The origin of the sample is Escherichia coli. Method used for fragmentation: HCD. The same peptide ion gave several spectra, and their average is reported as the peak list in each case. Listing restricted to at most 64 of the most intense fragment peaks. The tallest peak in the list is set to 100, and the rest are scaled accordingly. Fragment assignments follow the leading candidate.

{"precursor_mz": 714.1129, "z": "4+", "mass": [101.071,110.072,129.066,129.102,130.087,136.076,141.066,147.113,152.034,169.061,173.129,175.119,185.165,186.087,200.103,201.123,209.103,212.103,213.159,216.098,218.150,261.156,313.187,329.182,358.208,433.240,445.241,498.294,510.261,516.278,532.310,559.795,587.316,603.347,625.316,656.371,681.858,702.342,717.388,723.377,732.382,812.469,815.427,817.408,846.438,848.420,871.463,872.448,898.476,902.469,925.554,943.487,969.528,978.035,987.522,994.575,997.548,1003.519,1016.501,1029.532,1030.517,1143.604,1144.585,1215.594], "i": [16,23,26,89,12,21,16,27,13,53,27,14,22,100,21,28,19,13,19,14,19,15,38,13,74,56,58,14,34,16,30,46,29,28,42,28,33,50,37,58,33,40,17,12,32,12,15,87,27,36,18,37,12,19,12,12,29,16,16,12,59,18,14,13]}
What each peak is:
147.113	y1 +K
218.150	y2 +A
433.240	y4 +SQ
532.310	y5 +V
603.347	y6 +A
846.438	y8 +QN[+0.9840]
510.261	b9^2
559.795	b10^2 +V
625.316	b11^2 +M
681.858	b12^2 +L
732.382	b13^2 +T
129.102	y1-18
130.087	y1-17
201.123	y2-17
329.182	y3-17
723.377	b13-18^2
445.241	int VMLT
101.071	immonium Q
110.072	immonium H
Candidate: KLDVEAPHEVMLTIDASTGQN[+0.9840]AVSQAK (confidence 85%)
Elemental formula: C121H201N33O44S
Monoisotopic mass: 2852.4226 Da
Share of listed intensity explained: 36%
Organism: Escherichia coli
Stretches of unproven order: K1-E9, I14-G19, Q20-N21, S24-Q25